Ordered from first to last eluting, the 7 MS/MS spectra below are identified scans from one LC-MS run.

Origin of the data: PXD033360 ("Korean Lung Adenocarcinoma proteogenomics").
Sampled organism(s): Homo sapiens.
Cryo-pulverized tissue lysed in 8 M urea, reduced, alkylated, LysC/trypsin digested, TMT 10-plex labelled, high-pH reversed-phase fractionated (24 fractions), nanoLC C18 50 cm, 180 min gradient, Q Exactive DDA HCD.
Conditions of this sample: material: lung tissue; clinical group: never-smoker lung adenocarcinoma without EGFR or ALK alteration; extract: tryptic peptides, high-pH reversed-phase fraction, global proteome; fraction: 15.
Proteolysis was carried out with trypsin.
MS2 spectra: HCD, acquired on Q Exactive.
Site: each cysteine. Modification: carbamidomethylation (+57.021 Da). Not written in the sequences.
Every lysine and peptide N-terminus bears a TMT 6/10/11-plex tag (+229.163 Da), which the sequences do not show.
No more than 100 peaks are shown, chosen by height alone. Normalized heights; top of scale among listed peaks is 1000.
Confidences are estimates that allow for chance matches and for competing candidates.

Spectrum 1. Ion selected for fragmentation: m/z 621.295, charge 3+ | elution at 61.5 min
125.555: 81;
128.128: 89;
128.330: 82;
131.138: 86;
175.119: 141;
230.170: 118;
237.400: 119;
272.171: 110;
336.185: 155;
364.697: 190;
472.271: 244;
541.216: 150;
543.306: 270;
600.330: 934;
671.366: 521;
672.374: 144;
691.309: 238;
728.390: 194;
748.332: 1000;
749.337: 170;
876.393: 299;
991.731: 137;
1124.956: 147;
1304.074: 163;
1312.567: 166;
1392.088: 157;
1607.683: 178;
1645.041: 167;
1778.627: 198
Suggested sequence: GGGAAGAGGGGSGAGGGSGGSGGR
Confidence: fairly high
Theoretical neutral mass: 1860.8626 Da
Intensity explained: 67%
Measured neutral mass: 1860.863 Da
Assigned peaks: 175.119 = y1, 691.309 = y9, 748.332 = y10, 876.393 = y12, 472.271 = b4, 543.306 = b5, 600.330 = b6, 671.366 = b7, 728.390 = b8, 230.170 = tag ion, 128.128 = reporter ion, 131.138 = reporter ion, 672.374 = b7 isotope, 749.337 = y10 isotope

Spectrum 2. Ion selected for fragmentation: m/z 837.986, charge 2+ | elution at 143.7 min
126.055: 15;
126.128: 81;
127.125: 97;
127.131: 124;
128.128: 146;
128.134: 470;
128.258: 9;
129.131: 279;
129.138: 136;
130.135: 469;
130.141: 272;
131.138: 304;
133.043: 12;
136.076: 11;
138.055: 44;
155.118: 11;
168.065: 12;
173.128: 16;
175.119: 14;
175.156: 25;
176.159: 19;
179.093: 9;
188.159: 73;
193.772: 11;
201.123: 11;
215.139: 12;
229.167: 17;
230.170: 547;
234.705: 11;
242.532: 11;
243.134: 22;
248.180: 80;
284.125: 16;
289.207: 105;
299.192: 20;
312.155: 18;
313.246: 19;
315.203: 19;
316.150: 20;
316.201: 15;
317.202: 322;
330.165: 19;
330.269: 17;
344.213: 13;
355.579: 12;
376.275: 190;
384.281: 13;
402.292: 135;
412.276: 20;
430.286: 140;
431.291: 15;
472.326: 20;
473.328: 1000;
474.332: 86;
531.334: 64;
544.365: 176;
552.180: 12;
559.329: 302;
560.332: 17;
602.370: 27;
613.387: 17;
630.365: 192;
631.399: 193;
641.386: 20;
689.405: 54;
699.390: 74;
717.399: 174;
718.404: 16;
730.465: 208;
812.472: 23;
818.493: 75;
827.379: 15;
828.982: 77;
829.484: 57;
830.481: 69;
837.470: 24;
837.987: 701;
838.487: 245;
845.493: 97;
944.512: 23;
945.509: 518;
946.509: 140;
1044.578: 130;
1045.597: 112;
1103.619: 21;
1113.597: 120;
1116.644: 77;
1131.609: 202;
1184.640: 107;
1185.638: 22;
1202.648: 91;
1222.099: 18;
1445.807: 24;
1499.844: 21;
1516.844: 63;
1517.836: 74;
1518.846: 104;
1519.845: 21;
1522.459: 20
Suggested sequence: SIEASLDVSAPK
Confidence: high
Theoretical neutral mass: 1673.9605 Da
Intensity explained: 88%
Measured neutral mass: 1673.957 Da
Assigned peaks: 376.275 = y1, 473.328 = y2, 544.365 = y3, 631.399 = y4, 730.465 = y5, 845.493 = y6, 1116.644 = y9, 317.202 = b1, 430.286 = b2, 559.329 = b3, 630.365 = b4, 717.399 = b5, 830.481 = b6, 945.509 = b7, 1044.578 = b8, 1131.609 = b9, 1202.648 = b10, 613.387 = y4-H2O, 412.276 = b2-H2O, 699.390 = b5-H2O, 812.472 = b6-H2O, 1113.597 = b9-H2O, 1184.640 = b10-H2O, 289.207 = a1, 402.292 = a2, 531.334 = a3, 602.370 = a4, 689.405 = a5, 1103.619 = a9, 828.982 = p-H2O++, 837.987 = p++, 173.128 = int(SL-CO), 201.123 = int(SL), 215.139 = int(IE-CO), 243.134 = int(IE), 316.150 = int(SLD), 230.170 = tag ion, 126.128 = reporter ion, 127.125 = reporter ion, 127.131 = reporter ion, 128.128 = reporter ion, 128.134 = reporter ion, 129.131 = reporter ion, 129.138 = reporter ion, 130.135 = reporter ion, 130.141 = reporter ion, 131.138 = reporter ion, 431.291 = b2 isotope, 474.332 = y2 isotope, 560.332 = b3 isotope, 718.404 = b5 isotope, 829.484 = p-H2O++ isotope, 838.487 = p++ isotope, 946.509 = b7 isotope, 1185.638 = b10-H2O isotope

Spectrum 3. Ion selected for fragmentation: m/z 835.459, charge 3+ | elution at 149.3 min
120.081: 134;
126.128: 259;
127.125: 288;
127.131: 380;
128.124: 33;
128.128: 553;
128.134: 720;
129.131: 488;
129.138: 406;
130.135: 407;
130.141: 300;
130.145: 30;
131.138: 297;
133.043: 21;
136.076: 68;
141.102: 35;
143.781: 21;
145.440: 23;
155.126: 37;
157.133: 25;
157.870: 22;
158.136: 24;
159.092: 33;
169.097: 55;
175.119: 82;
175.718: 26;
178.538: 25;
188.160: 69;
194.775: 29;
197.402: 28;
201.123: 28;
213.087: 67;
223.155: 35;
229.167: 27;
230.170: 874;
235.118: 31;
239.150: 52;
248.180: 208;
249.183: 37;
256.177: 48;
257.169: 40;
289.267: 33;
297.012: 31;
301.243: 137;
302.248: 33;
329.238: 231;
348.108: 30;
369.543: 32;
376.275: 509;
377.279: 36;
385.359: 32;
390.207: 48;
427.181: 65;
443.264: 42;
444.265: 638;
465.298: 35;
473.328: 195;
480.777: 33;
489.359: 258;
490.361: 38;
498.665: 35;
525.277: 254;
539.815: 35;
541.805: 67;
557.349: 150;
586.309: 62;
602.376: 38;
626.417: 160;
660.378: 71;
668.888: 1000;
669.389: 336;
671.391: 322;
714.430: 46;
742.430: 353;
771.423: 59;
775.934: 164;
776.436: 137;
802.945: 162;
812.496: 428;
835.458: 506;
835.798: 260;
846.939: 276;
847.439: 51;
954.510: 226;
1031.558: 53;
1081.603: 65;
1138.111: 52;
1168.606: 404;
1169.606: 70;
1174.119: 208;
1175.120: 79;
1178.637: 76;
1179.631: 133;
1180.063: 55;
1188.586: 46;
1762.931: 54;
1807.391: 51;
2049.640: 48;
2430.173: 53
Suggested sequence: VDINAPDVDVRGPDWHLK
Confidence: high
Theoretical neutral mass: 2503.3589 Da
Intensity explained: 80%
Measured neutral mass: 2503.355 Da
Assigned peaks: 376.275 = y1, 489.359 = y2, 626.417 = y3, 812.496 = y4, 1081.603 = y7, 668.888 = y9++, 775.934 = y11++, 1762.931 = y13, 329.238 = b1, 444.265 = b2, 557.349 = b3, 671.391 = b4, 742.430 = b5, 954.510 = b7, 1168.606 = b9, 846.939 = b14++, 660.378 = y9-NH3++, 301.243 = a1, 714.430 = a5, 835.458 = p+++, 141.102 = int(AP-CO), 169.097 = int(AP), 213.087 = int(PD), 256.177 = int(VR), 427.181 = int(PDVD), 159.092 = immonium W, 230.170 = tag ion, 126.128 = reporter ion, 127.125 = reporter ion, 127.131 = reporter ion, 128.124 = reporter ion, 128.128 = reporter ion, 128.134 = reporter ion, 129.131 = reporter ion, 129.138 = reporter ion, 130.135 = reporter ion, 130.141 = reporter ion, 130.145 = reporter ion, 131.138 = reporter ion, 302.248 = a1 isotope, 377.279 = y1 isotope, 490.361 = y2 isotope, 669.389 = y9++ isotope, 776.436 = y11++ isotope, 835.798 = p+++ isotope, 847.439 = b14++ isotope, 1169.606 = b9 isotope

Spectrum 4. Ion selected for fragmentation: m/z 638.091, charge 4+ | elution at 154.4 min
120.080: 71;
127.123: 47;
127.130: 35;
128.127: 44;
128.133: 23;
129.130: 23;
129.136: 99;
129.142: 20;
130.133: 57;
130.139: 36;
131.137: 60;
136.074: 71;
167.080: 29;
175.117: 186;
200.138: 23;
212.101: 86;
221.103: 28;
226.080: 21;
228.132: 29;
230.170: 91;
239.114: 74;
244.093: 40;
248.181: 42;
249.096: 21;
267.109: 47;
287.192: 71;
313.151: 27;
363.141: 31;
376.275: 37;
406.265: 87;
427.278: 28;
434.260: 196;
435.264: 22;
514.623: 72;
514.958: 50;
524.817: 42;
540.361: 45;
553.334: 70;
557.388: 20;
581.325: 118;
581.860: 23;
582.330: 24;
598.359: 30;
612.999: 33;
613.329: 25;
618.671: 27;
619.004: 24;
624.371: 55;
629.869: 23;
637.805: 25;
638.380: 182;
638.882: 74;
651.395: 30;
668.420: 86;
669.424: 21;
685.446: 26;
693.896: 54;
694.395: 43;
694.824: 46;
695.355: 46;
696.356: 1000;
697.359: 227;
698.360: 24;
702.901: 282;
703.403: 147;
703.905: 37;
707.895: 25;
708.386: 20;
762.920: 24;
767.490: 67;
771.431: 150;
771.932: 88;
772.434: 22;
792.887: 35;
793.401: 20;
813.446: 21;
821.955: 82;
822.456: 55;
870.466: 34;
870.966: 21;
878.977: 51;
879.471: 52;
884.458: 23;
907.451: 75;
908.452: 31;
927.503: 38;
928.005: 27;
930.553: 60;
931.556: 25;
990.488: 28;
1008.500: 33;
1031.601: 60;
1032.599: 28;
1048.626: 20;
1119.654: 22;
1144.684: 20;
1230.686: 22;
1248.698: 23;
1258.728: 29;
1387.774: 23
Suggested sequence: GFFDPNTHENLTYVQLLRR
Confidence: high
Theoretical neutral mass: 2548.3389 Da
Intensity explained: 87%
Measured neutral mass: 2548.335 Da
Assigned peaks: 175.117 = y1, 557.388 = y4, 685.446 = y5, 1048.626 = y8, 524.817 = y8++, 702.901 = y11++, 771.431 = y12++, 514.623 = y12+++, 821.955 = y13++, 878.977 = y14++, 927.503 = y15++, 618.671 = y15+++, 287.192 = b1, 434.260 = b2, 581.325 = b3, 696.356 = b4, 793.401 = b5, 907.451 = b6, 1008.500 = b7, 694.824 = b10++, 427.278 = y3-NH3, 540.361 = y4-NH3, 668.420 = y5-NH3, 767.490 = y6-NH3, 930.553 = y7-NH3, 1031.601 = y8-NH3, 1144.684 = y9-NH3, 1258.728 = y10-NH3, 629.869 = y10-NH3++, 1387.774 = y11-NH3, 693.896 = y11-H2O++, 762.920 = y12-NH3++, 813.446 = y13-NH3++, 870.466 = y14-NH3++, 990.488 = b7-H2O, 792.887 = b12-H2O++, 406.265 = a2, 553.334 = a3, 200.138 = int(NL-CO), 212.101 = int(PN), 221.103 = int(TH-H2O), 226.080 = int(EN-H2O), 228.132 = int(NL), 239.114 = int(TH), 244.093 = int(EN), 249.096 = int(HE-H2O), 267.109 = int(HE), 313.151 = int(PNT), 120.080 = immonium F, 136.074 = immonium Y, 230.170 = tag ion, 127.123 = reporter ion, 127.130 = reporter ion, 128.127 = reporter ion, 128.133 = reporter ion, 129.130 = reporter ion, 129.136 = reporter ion, 129.142 = reporter ion, 130.133 = reporter ion, 130.139 = reporter ion, 131.137 = reporter ion, 435.264 = b2 isotope, 514.958 = y12+++ isotope, 582.330 = b3 isotope, 619.004 = y15+++ isotope, 669.424 = y5-NH3 isotope, 694.395 = y11-H2O++ isotope, 697.359 = b4 isotope, 698.360 = b4 2nd isotope, 703.403 = y11++ isotope, 703.905 = y11++ 2nd isotope, 771.932 = y12++ isotope, 772.434 = y12++ 2nd isotope, 822.456 = y13++ isotope, 870.966 = y14-NH3++ isotope, 879.471 = y14++ isotope, 908.452 = b6 isotope, 928.005 = y15++ isotope, 931.556 = y7-NH3 isotope, 1032.599 = y8-NH3 isotope

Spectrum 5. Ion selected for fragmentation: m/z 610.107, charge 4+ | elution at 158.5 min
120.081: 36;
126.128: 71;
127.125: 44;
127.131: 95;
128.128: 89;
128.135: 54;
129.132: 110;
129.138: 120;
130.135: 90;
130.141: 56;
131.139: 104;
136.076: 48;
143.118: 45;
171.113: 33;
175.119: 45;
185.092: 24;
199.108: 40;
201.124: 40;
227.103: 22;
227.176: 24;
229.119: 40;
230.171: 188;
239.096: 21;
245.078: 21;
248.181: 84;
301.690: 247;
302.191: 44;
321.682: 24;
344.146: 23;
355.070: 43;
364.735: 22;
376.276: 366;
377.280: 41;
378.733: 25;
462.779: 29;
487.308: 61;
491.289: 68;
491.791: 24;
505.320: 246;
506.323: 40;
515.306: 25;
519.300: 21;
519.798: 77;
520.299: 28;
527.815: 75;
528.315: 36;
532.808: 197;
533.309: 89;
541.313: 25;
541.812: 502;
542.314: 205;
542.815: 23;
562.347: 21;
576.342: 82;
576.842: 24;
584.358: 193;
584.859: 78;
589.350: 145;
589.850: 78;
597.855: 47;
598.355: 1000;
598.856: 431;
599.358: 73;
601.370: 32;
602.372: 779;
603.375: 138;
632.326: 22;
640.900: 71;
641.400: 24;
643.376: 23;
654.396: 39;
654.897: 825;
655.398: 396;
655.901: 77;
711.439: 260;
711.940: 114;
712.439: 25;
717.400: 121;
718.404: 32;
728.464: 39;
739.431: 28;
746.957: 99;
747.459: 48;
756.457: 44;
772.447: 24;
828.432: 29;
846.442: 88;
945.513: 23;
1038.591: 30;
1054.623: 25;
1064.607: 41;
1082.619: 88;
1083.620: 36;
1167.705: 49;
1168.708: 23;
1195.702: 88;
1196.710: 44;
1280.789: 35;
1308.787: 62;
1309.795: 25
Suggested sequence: REQIPAGTLLLAVEDPEK
Confidence: high
Theoretical neutral mass: 2436.3994 Da
Intensity explained: 89%
Measured neutral mass: 2436.399 Da
Assigned peaks: 376.276 = y1, 505.320 = y2, 602.372 = y3, 301.690 = y3++, 717.400 = y4, 846.442 = y5, 945.513 = y6, 643.376 = b3, 756.457 = b4, 378.733 = b4++, 462.779 = b6++, 491.289 = b7++, 1082.619 = b8, 541.812 = b8++, 1195.702 = b9, 598.355 = b9++, 1308.787 = b10, 654.897 = b10++, 711.439 = b11++, 746.957 = b12++, 487.308 = y2-H2O, 584.358 = y3-H2O, 828.432 = y5-H2O, 739.431 = b4-NH3, 1064.607 = b8-H2O, 532.808 = b8-H2O++, 589.350 = b9-H2O++, 728.464 = a4, 1054.623 = a8, 1167.705 = a9, 1280.789 = a10, 143.118 = int(AV-CO), 171.113 = int(AV), 199.108 = int(PE-CO), 201.124 = int(VE-CO), 227.103 = int(PE), 227.176 = int(LL), 229.119 = int(VE), 245.078 = int(ED), 344.146 = int(VED), 230.171 = tag ion, 126.128 = reporter ion, 127.125 = reporter ion, 127.131 = reporter ion, 128.128 = reporter ion, 128.135 = reporter ion, 129.132 = reporter ion, 129.138 = reporter ion, 130.135 = reporter ion, 130.141 = reporter ion, 131.139 = reporter ion, 302.191 = y3++ isotope, 377.280 = y1 isotope, 491.791 = b7++ isotope, 506.323 = y2 isotope, 533.309 = b8-H2O++ isotope, 542.314 = b8++ isotope, 542.815 = b8++ 2nd isotope, 589.850 = b9-H2O++ isotope, 598.856 = b9++ isotope, 599.358 = b9++ 2nd isotope, 603.375 = y3 isotope, 655.398 = b10++ isotope, 655.901 = b10++ 2nd isotope, 711.940 = b11++ isotope, 712.439 = b11++ 2nd isotope, 718.404 = y4 isotope, 747.459 = b12++ isotope, 1083.620 = b8 isotope, 1168.708 = a9 isotope, 1196.710 = b9 isotope, 1309.795 = b10 isotope

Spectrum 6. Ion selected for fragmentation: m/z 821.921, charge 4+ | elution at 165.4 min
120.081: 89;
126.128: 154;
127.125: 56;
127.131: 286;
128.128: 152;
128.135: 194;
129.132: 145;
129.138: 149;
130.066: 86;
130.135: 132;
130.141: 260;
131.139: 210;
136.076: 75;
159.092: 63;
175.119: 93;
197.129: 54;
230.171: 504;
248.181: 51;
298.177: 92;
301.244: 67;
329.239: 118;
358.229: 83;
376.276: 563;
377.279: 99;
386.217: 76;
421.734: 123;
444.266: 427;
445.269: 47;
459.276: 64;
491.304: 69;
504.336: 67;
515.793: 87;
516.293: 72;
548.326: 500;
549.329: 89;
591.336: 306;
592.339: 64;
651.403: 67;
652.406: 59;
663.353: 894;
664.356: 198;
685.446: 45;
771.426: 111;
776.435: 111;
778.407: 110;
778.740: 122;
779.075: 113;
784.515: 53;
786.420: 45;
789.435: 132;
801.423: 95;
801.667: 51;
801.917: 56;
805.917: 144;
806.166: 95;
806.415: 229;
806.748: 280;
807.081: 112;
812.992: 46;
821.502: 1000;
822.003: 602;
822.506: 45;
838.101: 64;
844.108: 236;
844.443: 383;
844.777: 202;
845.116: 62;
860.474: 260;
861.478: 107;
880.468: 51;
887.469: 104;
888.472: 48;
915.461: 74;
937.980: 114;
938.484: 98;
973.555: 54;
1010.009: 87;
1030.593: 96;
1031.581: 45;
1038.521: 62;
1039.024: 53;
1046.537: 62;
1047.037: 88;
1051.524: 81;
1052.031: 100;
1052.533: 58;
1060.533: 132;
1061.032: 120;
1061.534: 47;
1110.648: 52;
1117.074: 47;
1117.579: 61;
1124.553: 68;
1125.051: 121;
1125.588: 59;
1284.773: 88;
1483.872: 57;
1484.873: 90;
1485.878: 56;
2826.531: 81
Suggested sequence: VDFPTAIGMVVERDDGSTLM(ox)EIDGDK
Confidence: fairly high
Theoretical neutral mass: 3283.6358 Da
Intensity explained: 57%
Measured neutral mass: 3283.655 Da
Assigned peaks: 376.276 = y1, 491.304 = y2, 548.326 = y3, 663.353 = y4, 776.435 = y5, 329.239 = b1, 444.266 = b2, 591.336 = b3, 789.435 = b5, 860.474 = b6, 973.555 = b7, 880.468 = b14++, 937.980 = b15++, 1010.009 = b17++, 1060.533 = b18++, 1117.074 = b19++, 887.469 = y6-H2O, 771.426 = b5-H2O, 1051.524 = b18-H2O++, 301.244 = a1, 805.917 = p-CH4SO++++, 120.081 = immonium F, 230.171 = tag ion, 126.128 = reporter ion, 127.125 = reporter ion, 127.131 = reporter ion, 128.128 = reporter ion, 128.135 = reporter ion, 129.132 = reporter ion, 129.138 = reporter ion, 130.135 = reporter ion, 130.141 = reporter ion, 131.139 = reporter ion, 377.279 = y1 isotope, 445.269 = b2 isotope, 549.329 = y3 isotope, 592.339 = b3 isotope, 664.356 = y4 isotope, 806.166 = p-CH4SO++++ isotope, 806.415 = p-CH4SO++++ 2nd isotope, 861.478 = b6 isotope, 888.472 = y6-H2O isotope, 938.484 = b15++ isotope, 1052.031 = b18-H2O++ isotope, 1052.533 = b18-H2O++ 2nd isotope, 1061.032 = b18++ isotope, 1061.534 = b18++ 2nd isotope, 1117.579 = b19++ isotope

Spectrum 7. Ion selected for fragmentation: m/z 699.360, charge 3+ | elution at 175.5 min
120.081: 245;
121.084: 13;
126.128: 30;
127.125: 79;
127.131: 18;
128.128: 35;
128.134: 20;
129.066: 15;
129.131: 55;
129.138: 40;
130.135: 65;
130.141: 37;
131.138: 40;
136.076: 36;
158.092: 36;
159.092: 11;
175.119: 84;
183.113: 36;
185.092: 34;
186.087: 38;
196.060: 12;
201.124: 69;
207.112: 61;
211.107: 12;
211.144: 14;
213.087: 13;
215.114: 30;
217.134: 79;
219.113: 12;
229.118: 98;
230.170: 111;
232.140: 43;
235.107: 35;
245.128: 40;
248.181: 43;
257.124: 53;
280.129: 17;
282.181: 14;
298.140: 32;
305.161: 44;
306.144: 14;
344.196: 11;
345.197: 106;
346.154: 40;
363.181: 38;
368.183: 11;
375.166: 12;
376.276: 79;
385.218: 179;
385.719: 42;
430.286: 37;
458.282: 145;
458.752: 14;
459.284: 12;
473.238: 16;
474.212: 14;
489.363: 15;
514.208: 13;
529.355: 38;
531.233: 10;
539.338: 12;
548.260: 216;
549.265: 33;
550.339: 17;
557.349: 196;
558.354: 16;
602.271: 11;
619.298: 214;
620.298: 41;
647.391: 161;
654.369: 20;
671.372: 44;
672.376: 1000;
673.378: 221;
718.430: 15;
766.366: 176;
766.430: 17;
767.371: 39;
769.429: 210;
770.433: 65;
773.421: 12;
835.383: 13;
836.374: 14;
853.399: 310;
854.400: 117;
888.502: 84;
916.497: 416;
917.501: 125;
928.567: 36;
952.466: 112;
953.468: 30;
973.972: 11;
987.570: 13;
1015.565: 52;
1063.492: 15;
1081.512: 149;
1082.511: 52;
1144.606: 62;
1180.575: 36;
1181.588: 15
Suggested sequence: DLVDPFVEVSFAGQMGR
Confidence: high
Theoretical neutral mass: 2095.0611 Da
Intensity explained: 87%
Measured neutral mass: 2095.058 Da
Assigned peaks: 175.119 = y1, 232.140 = y2, 363.181 = y3, 548.260 = y5, 619.298 = y6, 766.366 = y7, 853.399 = y8, 952.466 = y9, 1081.512 = y10, 1180.575 = y11, 345.197 = b1, 458.282 = b2, 557.349 = b3, 672.376 = b4, 769.429 = b5, 916.497 = b6, 1015.565 = b7, 1144.606 = b8, 158.092 = y1-NH3, 215.114 = y2-NH3, 346.154 = y3-NH3, 474.212 = y4-NH3, 531.233 = y5-NH3, 602.271 = y6-NH3, 835.383 = y8-H2O, 836.374 = y8-NH3, 1063.492 = y10-H2O, 539.338 = b3-H2O, 654.369 = b4-H2O, 430.286 = a2, 529.355 = a3, 888.502 = a6, 987.570 = a7, 129.066 = int(AG), 185.092 = int(DP-CO), 186.087 = int(GQ), 201.124 = int(VE-CO), 207.112 = int(SF-CO), 211.107 = int(VE-H2O), 213.087 = int(DP), 217.134 = int(PF-CO), 219.113 = int(FA), 229.118 = int(VE), 235.107 = int(SF), 245.128 = int(PF), 257.124 = int(AGQ), 306.144 = int(SFA), 344.196 = int(PFV), 473.238 = int(PFVE), 120.081 = immonium F, 230.170 = tag ion, 126.128 = reporter ion, 127.125 = reporter ion, 127.131 = reporter ion, 128.128 = reporter ion, 128.134 = reporter ion, 129.131 = reporter ion, 129.138 = reporter ion, 130.135 = reporter ion, 130.141 = reporter ion, 131.138 = reporter ion, 121.084 = immonium F isotope, 459.284 = b2 isotope, 549.265 = y5 isotope, 558.354 = b3 isotope, 620.298 = y6 isotope, 673.378 = b4 isotope, 767.371 = y7 isotope, 770.433 = b5 isotope, 854.400 = y8 isotope, 917.501 = b6 isotope, 953.468 = y9 isotope, 1082.511 = y10 isotope, 1181.588 = y11 isotope